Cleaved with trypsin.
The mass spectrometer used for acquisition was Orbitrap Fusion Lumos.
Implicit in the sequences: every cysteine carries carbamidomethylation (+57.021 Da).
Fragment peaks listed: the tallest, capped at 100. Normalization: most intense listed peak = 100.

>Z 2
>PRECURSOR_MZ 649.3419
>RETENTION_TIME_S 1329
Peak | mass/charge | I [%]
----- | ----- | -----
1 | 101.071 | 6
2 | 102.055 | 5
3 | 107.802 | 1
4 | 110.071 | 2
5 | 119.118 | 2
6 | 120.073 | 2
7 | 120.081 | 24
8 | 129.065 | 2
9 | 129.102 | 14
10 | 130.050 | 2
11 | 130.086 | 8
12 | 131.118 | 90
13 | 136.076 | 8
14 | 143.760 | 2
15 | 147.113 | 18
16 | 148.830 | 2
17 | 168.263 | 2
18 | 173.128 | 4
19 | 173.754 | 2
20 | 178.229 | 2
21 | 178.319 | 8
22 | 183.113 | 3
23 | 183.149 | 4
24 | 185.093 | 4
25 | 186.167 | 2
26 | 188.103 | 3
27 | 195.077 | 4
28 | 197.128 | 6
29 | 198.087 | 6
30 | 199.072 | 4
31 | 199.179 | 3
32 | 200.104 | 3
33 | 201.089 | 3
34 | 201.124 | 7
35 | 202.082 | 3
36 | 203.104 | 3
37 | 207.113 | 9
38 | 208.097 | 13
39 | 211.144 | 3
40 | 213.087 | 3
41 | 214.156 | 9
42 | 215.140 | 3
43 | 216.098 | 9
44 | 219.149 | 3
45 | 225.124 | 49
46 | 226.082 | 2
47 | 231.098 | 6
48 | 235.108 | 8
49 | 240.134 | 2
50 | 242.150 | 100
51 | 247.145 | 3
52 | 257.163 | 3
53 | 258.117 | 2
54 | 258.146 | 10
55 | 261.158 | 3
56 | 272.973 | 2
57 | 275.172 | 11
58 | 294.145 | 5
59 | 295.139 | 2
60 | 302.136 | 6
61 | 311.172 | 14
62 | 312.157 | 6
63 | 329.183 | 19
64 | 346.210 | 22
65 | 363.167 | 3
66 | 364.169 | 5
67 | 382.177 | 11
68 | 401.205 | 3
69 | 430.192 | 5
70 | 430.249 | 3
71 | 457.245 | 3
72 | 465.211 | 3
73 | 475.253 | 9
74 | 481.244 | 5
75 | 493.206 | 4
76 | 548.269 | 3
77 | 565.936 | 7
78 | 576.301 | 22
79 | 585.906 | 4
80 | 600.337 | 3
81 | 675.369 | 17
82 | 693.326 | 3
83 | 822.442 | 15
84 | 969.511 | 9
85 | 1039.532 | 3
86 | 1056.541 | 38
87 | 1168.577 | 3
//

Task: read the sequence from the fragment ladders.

The precursor is at m/z 649.3419, its charge is 2+, and its neutral mass is 1296.669 Da.

Stepping through the y ions from the C-terminus, beginning from water plus a proton (19.018):
y1 147.113: +128.095 = K
y2 275.172: +128.059 = Q
y3 346.210: +71.038 = A
y4 475.253: +129.043 = E
y5 576.301: +101.048 = T
y6 675.369: +99.068 = V
y7 822.442: +147.073 = F
y8 969.511: +147.069 = F
y9 1056.541: +87.030 = S
Mass difference, last y ion to MH+: 241.14 = a gap that fits L/I + Q (order open)

The b ions, taken from the N-terminus, build up from a proton (1.007):
b2 242.150: +241.143 = a gap that fits L/I + Q (order open)
b3 329.183: +87.033 = S

Reading, N- to C-terminus: <241.143>SFFVTEAQK (unresolved stretches are given as masses).

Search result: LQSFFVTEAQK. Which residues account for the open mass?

LQ accounts for the 241.143 gap (calc. 241.143).
The whole peptide comes to 1296.671 Da, against 1296.669 measured.

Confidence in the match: near certain
Interpreted peaks: 101.071 Imm-Q; 102.055 Imm-E; 120.081 Imm-F; 129.102 y1-H2O; 130.086 y1-NH3; 147.113 y1; 173.128 int. VT-CO; 183.113 int. VT-H2O; 188.103 int. QS-CO; 198.087 int. QS-H2O; 200.104 int. AQ; 201.089 int. EA; 201.124 int. VT; 203.104 int. TE-CO; 207.113 int. SF-CO; 213.087 int. TE-H2O; 214.156 a2; 216.098 int. QS; 219.149 int. FV-CO; 225.124 b2-NH3; 231.098 int. TE; 235.108 int. SF; 242.150 b2; 247.145 int. FV; 257.163 y2-H2O; 258.146 y2-NH3; 275.172 y2; 302.136 int. TEA; 311.172 b3-H2O; 312.157 b3-NH3; 329.183 b3; 346.210 y3; 363.167 int. QSF; 364.169 int. SFF-H2O; 382.177 int. SFF; 401.205 int. VTEA; 430.192 int. TEAQ; 457.245 y4-H2O; 475.253 y4; 481.244 int. SFFV; 576.301 y5; 675.369 y6; 822.442 y7; 969.511 y8; 1056.541 y9